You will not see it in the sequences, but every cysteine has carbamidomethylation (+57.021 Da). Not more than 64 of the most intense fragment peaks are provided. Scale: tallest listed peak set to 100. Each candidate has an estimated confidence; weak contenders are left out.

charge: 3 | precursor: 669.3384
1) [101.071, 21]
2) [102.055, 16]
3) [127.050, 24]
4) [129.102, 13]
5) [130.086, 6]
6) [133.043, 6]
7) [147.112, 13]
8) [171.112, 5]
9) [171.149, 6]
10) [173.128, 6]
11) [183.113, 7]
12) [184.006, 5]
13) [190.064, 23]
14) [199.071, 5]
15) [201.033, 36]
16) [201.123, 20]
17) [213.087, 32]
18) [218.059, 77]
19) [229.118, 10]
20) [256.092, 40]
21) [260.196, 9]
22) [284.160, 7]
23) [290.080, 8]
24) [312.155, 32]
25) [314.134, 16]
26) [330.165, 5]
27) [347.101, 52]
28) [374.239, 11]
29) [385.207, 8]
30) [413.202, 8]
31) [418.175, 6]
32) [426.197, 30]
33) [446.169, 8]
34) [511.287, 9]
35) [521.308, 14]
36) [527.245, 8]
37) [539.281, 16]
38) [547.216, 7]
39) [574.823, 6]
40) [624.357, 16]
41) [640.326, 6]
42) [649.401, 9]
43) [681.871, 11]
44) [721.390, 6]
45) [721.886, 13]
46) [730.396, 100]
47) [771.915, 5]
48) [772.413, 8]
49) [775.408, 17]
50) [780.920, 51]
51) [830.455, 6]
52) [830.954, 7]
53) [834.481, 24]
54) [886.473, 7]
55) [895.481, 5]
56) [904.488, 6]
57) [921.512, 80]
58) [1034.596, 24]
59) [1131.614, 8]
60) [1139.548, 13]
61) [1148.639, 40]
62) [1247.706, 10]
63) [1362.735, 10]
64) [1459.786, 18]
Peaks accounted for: 147.11 y1 | 260.20 y2 | 374.24 y3 | 521.31 y4 | 649.40 y5 | 834.48 y7 | 921.51 y8 | 1034.60 y9 | 1148.64 y10 | 574.82 y10^2 | 1247.71 y11 | 624.36 y11^2 | 1362.74 y12 | 681.87 y12^2 | 1459.79 y13 | 730.40 y13^2 | 780.92 y14^2 | 830.46 y15^2 | 218.06 b2 | 347.10 b3 | 446.17 b4 | 547.22 b5 | 129.10 y1-H2O | 130.09 y1-NH3 | 904.49 y8-NH3 | 1131.61 y10-NH3 | 721.39 y13-H2O^2 | 721.89 y13-NH3^2 | 771.92 y14-H2O^2 | 772.41 y14-NH3^2 | 190.06 a2 | 418.18 a4 | 173.13 internal-VT-CO | 183.11 internal-VT-H2O | 201.12 internal-VT | 213.09 internal-PD | 229.12 internal-EV | 290.08 internal-CE | 312.16 internal-PDV | 314.13 internal-TPD | 330.17 internal-EVT | 413.20 internal-VTPD | 426.20 internal-PDVN | 539.28 internal-PDVNI | 101.07 Imm-Q | 102.06 Imm-E | 133.04 Imm-C(cam) | 830.95 y15^2 iso1
Likeliest peptide: GCEVTPDVNISGQKFNIK
Certainty: confident
Mods: only the fixed ones
Elemental formula: C86H140N24O29S
Mass error: -0.3 ppm
Explained intensity: 82%
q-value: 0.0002
From protein: Fermitin family homolog 2 (FERMT2, Q96AC1)
Protein positions: 425-442
Neutral mass: 2004.993 Da
Order taken from the database: G1-C2, G12-Q13

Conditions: Material from Homo sapiens was analysed. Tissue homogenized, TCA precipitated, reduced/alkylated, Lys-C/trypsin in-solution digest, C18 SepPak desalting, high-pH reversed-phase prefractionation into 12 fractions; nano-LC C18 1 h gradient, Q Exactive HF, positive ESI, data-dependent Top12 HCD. Sample details: material: right atrium biopsy; clinical group: mitral valve regurgitation; fraction: 3. The digesting enzyme was trypsin. The technique used to fragment the peptides was HCD.